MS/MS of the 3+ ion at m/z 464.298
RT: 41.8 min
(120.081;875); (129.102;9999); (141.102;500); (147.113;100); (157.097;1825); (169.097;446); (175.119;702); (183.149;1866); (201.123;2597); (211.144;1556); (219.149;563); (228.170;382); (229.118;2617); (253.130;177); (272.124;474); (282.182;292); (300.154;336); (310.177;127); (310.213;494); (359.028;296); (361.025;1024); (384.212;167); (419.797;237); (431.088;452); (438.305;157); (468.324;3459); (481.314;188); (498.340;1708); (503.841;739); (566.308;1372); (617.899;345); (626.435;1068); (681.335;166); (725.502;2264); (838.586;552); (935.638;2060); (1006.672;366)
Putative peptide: GVDLAPIVKPLLR, tentative; alternatively GVDLAPLVKPLLR, tentative
Precursor neutral mass: 1389.872 Da
Assignments under the best match:
a2+	129.102
y8++	468.324
int(DL)	229.118
int(DL-CO)	201.123
y6+	725.502
y8+	935.638
int(PI-CO)	183.149
b2+	157.097
y4+	498.340
int(PI)	211.144
y5+	626.435
y9++	503.841
y1+	175.119
y7+	838.586
int(AP-CO)	141.102
int(PIV)	310.213
b3+	272.124
int(AP)	169.097
int(VK)	228.170
y9+	1006.672
y11++	617.899
int(DLA)	300.154
int(LAP)	282.182
y7++	419.797
y4-NH3+	481.314
int(PIVK)	438.305

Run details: Digestion enzyme: trypsin. Run on Q Exactive.